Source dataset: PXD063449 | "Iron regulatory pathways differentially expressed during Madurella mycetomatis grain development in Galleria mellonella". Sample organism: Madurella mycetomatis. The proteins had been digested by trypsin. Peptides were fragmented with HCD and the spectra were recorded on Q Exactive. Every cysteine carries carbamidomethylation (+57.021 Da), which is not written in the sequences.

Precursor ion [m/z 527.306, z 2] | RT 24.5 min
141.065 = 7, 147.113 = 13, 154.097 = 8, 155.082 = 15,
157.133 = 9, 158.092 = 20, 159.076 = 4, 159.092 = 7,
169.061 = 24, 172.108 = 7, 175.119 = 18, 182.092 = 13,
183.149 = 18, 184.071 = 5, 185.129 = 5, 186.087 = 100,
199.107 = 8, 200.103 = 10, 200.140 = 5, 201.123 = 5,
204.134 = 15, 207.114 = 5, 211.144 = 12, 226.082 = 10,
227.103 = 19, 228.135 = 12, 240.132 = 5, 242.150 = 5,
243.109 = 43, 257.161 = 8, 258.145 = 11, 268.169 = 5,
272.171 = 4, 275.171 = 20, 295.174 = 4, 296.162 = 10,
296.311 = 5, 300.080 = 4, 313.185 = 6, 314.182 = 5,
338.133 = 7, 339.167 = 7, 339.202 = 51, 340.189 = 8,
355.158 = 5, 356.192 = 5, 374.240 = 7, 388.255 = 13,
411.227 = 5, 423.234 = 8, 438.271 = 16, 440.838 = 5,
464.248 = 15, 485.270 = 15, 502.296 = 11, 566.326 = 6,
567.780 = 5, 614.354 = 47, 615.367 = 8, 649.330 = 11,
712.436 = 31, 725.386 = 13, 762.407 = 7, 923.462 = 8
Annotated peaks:
147.113: y1 +K
275.171: y2 +Q
374.240: y3 +V
502.296: y4 +Q
712.436: y6 +PI
186.087: b2 +NA
243.109: b3 +G
257.161: y2-H2O
258.145: y2-NH3
485.270: y4-NH3
169.061: b2-NH3
226.082: b3-NH3
762.407: b8-NH3
158.092: a2
228.135: int(AGV)
339.202: int(PIQ)
356.192: int(QVQ)
438.271: int(VPIQ)
566.326: int(PIQVQ)
Match: NAGVPIQVQK
Estimated confidence: 99%
PTMs: none | Chemical formula: C46H80N14O14 | Calculated monoisotopic mass: 1052.5978 Da | Intensity explained: 50% | From protein: Chromatin structure-remodeling complex subunit snf21 (MMYC01_201165, A0A175WFF0) | Protein's organism: Madurella mycetomatis | Precursor neutral mass: 1052.597 Da